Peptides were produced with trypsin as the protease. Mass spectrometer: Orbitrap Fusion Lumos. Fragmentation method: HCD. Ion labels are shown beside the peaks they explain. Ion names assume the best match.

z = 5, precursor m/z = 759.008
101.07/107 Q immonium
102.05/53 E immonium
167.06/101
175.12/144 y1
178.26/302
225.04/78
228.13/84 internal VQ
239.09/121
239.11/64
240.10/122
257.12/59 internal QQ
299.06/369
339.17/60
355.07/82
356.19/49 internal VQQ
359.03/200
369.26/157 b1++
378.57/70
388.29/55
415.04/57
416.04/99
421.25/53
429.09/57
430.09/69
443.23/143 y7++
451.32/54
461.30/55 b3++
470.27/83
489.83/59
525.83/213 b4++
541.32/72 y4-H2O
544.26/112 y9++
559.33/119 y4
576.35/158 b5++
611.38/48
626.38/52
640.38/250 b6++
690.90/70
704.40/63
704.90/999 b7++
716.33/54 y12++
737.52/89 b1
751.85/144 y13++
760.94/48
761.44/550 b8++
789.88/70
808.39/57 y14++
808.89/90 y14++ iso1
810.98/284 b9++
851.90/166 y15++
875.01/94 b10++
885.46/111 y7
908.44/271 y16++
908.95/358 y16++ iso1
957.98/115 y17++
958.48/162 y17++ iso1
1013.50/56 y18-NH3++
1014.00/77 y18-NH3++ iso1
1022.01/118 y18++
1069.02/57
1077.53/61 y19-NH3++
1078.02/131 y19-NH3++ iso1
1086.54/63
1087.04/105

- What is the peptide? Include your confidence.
  (+304.21)-K(+304.21)PSETQELVQQVLSLATQDSDNPDLRDR - very strong, 99%

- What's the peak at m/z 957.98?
  m/z 957.98, ion y17++, the last 17 residues (VLSLATQDSDNPDLRDR), charge 2+.

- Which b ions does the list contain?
  b1, b3, b4, b5, b6, b7, b8, b9 and b10.

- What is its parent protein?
  AP-2 complex subunit beta (Ap2b1, Q9DBG3), residues 495 to 522.